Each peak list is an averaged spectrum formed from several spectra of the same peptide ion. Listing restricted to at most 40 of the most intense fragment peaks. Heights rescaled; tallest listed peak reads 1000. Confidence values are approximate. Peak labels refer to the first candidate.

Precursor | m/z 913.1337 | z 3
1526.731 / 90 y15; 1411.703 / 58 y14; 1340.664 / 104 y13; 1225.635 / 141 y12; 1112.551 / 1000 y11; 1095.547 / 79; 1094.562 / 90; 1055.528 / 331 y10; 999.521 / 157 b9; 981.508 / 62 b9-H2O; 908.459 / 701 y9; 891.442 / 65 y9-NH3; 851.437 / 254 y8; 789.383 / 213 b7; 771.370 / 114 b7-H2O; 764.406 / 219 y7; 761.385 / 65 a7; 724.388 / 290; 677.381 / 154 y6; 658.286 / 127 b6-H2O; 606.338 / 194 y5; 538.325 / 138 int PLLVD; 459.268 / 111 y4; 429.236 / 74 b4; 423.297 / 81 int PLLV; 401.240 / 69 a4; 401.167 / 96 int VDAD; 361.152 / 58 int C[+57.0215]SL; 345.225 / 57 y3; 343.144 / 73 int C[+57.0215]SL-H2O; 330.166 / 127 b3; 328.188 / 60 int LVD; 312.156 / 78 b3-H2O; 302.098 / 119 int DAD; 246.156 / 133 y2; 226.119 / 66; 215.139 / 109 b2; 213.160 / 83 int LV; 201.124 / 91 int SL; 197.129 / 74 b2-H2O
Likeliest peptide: ITDVC[+57.0215]SLPLLVDADIGFGSSAFNVAR
Probability: 99%
From protein: 2-methylisocitrate lyase (prpB, P77541); Residues: 74-99; Protein's organism: Escherichia coli

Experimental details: Origin (species): Escherichia coli. For these spectra the fragmentation method was HCD.